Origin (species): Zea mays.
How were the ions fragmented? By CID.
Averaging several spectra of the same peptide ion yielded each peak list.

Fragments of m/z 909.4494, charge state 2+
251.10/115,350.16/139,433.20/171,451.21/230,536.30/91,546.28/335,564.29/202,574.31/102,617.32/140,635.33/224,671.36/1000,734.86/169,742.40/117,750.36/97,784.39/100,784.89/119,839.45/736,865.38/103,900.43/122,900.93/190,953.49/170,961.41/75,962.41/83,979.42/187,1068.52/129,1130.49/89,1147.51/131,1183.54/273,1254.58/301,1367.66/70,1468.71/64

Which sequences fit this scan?
SYVTLADDNPAPN[Deamidated]GGVVK - confident

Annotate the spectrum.
251.10: b2
350.16: b3
433.20: b4-H2O
451.21: b4
536.30: a5
546.28: b5-H2O
564.29: b5
574.31: y6
617.32: b6-H2O
635.33: b6
671.36: y7
734.86: y15^2
742.40: y8
750.36: b7
784.39: y16^2
784.89: y16^2 M+1
839.45: y9
865.38: b8
900.43: p-H2O^2
900.93: p-NH3^2
953.49: y10
961.41: b9-H2O
962.41: b9-H2O M+1
979.42: b9
1068.52: y11
1130.49: b11-NH3
1147.51: b11
1183.54: y12
1254.58: y13
1367.66: y14
1468.71: y15

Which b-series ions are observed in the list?
b2, b3, b4, b5, b6, b7, b8, b9 and b11.

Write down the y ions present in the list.
y6, y7, y8, y9, y10, y11, y12, y13, y14, y15 and y16.

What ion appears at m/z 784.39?
m/z 784.39 corresponds to y16^2, i.e. the last 16 residues (VTLADDNPAPNGGVVK), charge 2+.